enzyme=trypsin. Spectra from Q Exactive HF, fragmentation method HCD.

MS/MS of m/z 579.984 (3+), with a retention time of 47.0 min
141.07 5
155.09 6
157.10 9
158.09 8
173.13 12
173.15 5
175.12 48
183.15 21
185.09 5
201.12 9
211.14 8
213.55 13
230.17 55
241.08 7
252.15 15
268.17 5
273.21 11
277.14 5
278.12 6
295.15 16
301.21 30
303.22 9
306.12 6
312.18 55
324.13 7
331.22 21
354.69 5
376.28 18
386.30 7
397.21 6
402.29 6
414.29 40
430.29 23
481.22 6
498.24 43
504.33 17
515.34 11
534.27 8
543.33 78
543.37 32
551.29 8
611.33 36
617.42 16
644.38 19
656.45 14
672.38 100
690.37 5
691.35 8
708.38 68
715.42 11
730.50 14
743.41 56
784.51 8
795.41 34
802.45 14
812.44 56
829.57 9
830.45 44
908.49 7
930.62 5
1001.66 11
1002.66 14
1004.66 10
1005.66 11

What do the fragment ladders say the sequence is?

With m/z 579.984 and charge 3+, the precursor has a neutral mass of 1736.930 Da.

Beginning at water plus a proton (19.018), read the y ions from the C-terminus:
y1 175.12: +156.10 = R
y2 312.18: +137.06 = H
y 498.24: +186.06 = a gap (could be W, or A + D, or E + G, in either order)
y 611.33: +113.09 = L/I
y 708.38: +97.05 = P
y 795.41: +87.03 = S
y 908.49: +113.08 = L/I
Subtract the last y ion from the whole peptide (MH+): 829.45 = an unassigned stretch

b-ion ladder, read starting at the N-terminus, from a single proton (1.007):
b1 301.21: +300.20 = A with the terminal +229.16
b2 414.29: +113.08 = L/I
b3 543.33: +129.04 = E
b4 672.38: +129.05 = E
b5 743.41: +71.03 = A
b6 830.45: +87.04 = S

The steps fix [TMT6plex]-ALEEASLSPL<186.06>HR, where a mass stands for residues that they leave open. L = Leu or Ile.

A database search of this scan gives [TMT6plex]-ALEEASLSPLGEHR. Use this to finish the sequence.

GE weighs 186.064, for the gap of 186.06.
The peptide's calculated mass is 1736.926 Da.

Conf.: near certain, 99%
Labelled peaks: internal SP-28 at 157.10; y1-17 at 158.09; internal SL-28 at 173.13; y1 at 175.12; internal PL-28 at 183.15; internal SP at 185.09; internal SL at 201.12; internal PL at 211.14; tag ion at 230.17; internal PLG at 268.17; a1 at 273.21; y2-17 at 295.15; b1 at 301.21; internal GEH-18 at 306.12; y2 at 312.18; internal GEH at 324.13; y6^2+ at 354.69; a2 at 386.30; internal PLGE at 397.21; b2 at 414.29; y4-17 at 481.22; y4 at 498.24; a3 at 515.34; internal PLGEH at 534.27; b3 at 543.33; y5 at 611.33; a4 at 644.38; b4 at 672.38; y6-18 at 690.37; y6-17 at 691.35; y6 at 708.38; a5 at 715.42; b5 at 743.41; y7 at 795.41; a6 at 802.45; b6-18 at 812.44; b6 at 830.45; y8 at 908.49